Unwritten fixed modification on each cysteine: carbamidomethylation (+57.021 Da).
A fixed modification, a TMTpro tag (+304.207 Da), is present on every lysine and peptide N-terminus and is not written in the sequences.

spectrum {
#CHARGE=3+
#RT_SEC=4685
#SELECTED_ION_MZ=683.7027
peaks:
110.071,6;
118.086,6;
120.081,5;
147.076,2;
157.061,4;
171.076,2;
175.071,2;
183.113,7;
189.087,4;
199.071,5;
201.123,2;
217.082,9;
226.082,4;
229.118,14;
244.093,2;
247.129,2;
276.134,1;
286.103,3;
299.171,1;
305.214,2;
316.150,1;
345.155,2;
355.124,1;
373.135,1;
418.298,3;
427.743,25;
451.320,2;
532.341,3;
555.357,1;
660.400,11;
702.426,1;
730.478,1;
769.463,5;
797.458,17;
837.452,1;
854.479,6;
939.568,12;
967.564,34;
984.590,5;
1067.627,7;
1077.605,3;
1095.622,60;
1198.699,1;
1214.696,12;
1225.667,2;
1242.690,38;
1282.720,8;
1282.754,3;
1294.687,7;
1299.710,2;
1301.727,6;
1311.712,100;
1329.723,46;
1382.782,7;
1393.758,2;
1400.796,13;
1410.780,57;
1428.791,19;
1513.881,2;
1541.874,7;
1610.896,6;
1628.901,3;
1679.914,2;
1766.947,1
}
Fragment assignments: b9-H2O at 1311.712 | b7 at 1095.622 | b10-H2O at 1410.780 | b9 at 1329.723 | b8 at 1242.690 | b6 at 967.564 | b5++ at 427.743 | b10 at 1428.791 | b4 at 797.458 | y2-H2O at 229.118 | a10 at 1400.796 | a6 at 939.568 | a8 at 1214.696 | b3 at 660.400 | internal-SE at 217.082 | internal-IS-H2O at 183.113 | b11 at 1541.874 | a7 at 1067.627 | imm H at 110.071 | b5 at 854.479 | b12-H2O at 1610.896 | a9 at 1301.727 | y1 at 118.086 | a4 at 769.463 | imm F at 120.081 | internal-SE-H2O at 199.071 | internal-SE-CO at 189.087 | internal-SS-H2O at 157.061 | b12 at 1628.901 | b1 at 418.298 | b7-H2O at 1077.605 | b2 at 532.341 | internal-IS at 201.123 | internal-SS at 175.071 | b8-NH3 at 1225.667 | internal-SS-CO at 147.076 | y2 at 247.129 | a11 at 1513.881 | whole tag at 305.214 | internal-GIQ at 299.171 | b5-NH3 at 837.452 | y3-H2O at 316.150 | internal-QF at 276.134
Interpretation: LNQHGIQFSVISSSEV (confidence 99%)
Modifications: only the fixed ones | Monoisotopic mass: 2048.0863 Da | Mass error: -0.0 ppm | Intensity explained: 91% | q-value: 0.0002 | Protein match: Saccharopine dehydrogenase-like oxidoreductase (Sccpdh, Q6AY30) | Protein positions: 414-429 | Precursor neutral mass: 2048.086 Da | Residues the ladder does not order: none

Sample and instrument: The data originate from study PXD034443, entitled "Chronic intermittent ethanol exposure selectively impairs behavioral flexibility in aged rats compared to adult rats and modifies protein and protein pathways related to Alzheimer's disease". Sample source (organism): Rattus norvegicus. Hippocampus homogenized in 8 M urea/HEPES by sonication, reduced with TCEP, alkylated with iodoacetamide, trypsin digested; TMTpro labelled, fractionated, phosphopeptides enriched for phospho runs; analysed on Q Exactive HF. Sample conditions: material: hippocampus; time: aged (70 weeks old at start); tmt mix: ethanol gavage and water gavage rats; fraction: 17. Enzyme: trypsin. Recorded on Q Exactive HF.